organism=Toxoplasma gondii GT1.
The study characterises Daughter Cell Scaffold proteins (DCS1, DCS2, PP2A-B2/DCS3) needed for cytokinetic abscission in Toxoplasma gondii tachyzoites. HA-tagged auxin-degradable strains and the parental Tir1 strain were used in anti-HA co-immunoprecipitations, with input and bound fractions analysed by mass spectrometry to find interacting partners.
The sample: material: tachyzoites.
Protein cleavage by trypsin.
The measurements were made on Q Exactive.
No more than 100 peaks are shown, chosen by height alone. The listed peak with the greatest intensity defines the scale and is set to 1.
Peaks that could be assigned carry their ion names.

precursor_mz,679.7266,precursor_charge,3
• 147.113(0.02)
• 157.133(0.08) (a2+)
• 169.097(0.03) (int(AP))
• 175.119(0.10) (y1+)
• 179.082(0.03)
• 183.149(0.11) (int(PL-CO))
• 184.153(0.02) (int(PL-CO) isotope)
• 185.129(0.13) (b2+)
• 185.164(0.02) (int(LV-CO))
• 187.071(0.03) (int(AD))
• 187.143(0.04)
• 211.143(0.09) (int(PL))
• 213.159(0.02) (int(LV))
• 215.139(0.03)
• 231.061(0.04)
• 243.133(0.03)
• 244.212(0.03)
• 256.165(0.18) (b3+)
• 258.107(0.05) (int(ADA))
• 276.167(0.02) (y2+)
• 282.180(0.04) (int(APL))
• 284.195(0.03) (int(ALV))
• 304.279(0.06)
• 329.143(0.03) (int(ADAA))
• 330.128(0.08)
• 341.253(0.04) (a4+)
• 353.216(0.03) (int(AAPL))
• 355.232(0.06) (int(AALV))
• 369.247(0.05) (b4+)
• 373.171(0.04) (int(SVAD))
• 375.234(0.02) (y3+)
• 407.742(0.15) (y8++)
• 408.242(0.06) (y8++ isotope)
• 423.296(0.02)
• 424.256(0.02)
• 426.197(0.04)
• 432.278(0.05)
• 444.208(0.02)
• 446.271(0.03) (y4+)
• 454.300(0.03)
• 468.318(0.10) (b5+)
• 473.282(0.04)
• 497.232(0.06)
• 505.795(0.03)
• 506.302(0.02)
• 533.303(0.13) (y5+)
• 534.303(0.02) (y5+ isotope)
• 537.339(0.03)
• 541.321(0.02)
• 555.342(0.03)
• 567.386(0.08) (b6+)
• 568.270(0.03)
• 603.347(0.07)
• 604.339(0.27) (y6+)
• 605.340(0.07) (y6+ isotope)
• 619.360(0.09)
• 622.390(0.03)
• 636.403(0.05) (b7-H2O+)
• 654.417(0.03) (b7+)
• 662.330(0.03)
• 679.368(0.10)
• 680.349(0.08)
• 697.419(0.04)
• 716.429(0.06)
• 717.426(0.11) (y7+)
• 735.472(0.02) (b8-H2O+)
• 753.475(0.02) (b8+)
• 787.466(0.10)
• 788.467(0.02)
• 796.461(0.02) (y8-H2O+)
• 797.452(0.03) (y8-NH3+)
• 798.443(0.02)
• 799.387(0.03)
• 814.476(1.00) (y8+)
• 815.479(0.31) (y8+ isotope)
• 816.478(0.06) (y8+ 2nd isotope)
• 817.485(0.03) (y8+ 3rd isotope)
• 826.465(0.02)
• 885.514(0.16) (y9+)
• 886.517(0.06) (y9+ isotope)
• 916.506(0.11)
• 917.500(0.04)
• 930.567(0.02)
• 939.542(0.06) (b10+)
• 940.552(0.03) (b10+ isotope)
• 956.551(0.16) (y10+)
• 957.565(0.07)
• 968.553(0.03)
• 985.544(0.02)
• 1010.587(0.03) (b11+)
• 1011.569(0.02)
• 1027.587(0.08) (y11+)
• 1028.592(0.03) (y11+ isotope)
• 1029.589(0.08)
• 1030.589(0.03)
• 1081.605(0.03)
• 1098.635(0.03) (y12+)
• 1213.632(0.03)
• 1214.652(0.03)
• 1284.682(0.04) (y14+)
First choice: LAALVVSVADAAAAPLASAVTR (very strong, 99%)
Elemental formula: C90H157N25O28
Monoisotopic mass: 2036.1630 Da
Intensity explained: 69%
Cleavages seen: 19 of 21
Protein: HEAT repeat-containing protein (TGGT1_215040, S7VZF7)
Species: Toxoplasma gondii
Observed mass: 2036.158 Da
Probably co-isolated: DDVLEALTVLDR/2 at m/z 679.86, with b2+ 231.061, b3+ 330.128, y5+ 603.347, y6+ 716.429, y7+ 787.466, y8+ 916.506, y9+ 1029.589